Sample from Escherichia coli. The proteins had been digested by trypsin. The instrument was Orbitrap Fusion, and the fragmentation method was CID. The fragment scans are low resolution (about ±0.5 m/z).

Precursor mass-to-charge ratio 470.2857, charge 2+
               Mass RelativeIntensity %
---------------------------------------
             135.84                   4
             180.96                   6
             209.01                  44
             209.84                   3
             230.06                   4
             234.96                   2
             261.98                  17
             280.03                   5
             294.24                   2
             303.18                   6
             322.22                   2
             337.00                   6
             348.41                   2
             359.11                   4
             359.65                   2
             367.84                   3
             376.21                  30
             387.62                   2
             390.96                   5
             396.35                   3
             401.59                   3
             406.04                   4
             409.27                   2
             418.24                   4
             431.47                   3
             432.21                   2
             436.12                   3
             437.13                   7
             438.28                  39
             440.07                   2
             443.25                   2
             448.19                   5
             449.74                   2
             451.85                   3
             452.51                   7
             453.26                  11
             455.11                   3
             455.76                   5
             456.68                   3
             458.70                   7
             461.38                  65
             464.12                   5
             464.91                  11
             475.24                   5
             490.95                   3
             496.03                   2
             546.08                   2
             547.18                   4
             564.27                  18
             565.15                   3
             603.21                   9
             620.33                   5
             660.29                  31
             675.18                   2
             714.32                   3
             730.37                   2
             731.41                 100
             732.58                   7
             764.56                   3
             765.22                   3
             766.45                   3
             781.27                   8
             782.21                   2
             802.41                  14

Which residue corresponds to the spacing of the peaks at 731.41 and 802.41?
Between the peaks lies a gap of 71.00, matching alanine (A), for which the residue mass is 71.04.

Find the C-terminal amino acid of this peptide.
Lysine [K].

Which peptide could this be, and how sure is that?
{"HAAGQVK[TMT6plex]": 0.99}

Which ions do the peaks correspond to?
ion	m/z
a2	180.96
b2	209.01
b3-H2O	261.98
b3	280.03
b4	337.00
y1	376.21
a5	437.13
b5-NH3	448.19
precursor-H2O++	461.38
y2	475.24
b6-NH3	547.18
b6	564.27
b6 iso1	565.15
y3	603.21
y4	660.29
y5-NH3	714.32
y5	731.41
y5 iso1	732.58
y6	802.41

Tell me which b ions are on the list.
b2, b3, b4 and b6.

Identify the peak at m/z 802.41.
At m/z 802.41 the ion is y6, which denotes the last 6 residues (AAGQVK), charge 1+.

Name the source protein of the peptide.
Formate-dependent phosphoribosylglycinamide formyltransferase (purT, Q8XCJ9), residues 383 to 389.

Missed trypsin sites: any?
No, none.